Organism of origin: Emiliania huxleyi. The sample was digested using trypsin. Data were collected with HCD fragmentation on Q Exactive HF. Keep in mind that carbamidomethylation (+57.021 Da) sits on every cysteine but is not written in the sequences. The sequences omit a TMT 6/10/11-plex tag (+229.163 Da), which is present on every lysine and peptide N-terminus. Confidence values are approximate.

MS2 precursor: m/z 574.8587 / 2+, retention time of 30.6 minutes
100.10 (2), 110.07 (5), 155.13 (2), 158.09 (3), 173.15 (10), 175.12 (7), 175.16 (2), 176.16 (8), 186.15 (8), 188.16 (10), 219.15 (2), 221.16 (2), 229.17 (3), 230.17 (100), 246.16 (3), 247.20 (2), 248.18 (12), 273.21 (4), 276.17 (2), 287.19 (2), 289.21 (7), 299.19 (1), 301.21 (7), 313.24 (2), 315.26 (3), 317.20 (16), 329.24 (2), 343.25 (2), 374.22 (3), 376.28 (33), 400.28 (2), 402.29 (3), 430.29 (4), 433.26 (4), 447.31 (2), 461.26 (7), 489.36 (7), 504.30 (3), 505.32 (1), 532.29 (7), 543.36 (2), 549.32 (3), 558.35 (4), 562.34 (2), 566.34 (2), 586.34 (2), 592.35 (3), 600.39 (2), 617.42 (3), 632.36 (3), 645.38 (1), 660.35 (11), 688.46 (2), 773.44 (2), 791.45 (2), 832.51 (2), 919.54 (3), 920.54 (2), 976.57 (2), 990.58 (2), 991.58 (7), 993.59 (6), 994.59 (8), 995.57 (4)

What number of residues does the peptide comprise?
It contains 7 residues.

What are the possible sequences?
1. SGSAQLK, probability 99%

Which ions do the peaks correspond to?
ion	m/z
cleaved tag	230.17
a1+	289.21
b1+	317.20
b2+	374.22
y1+	376.28
a3+	433.26
b3+	461.26
y2+	489.36
a4+	504.30
b4+	532.29
precursor-NH3++	566.34
y3-NH3+	600.39
y3+	617.42
a5+	632.36
b5+	660.35
y4+	688.46
b6+	773.44
y6+	832.51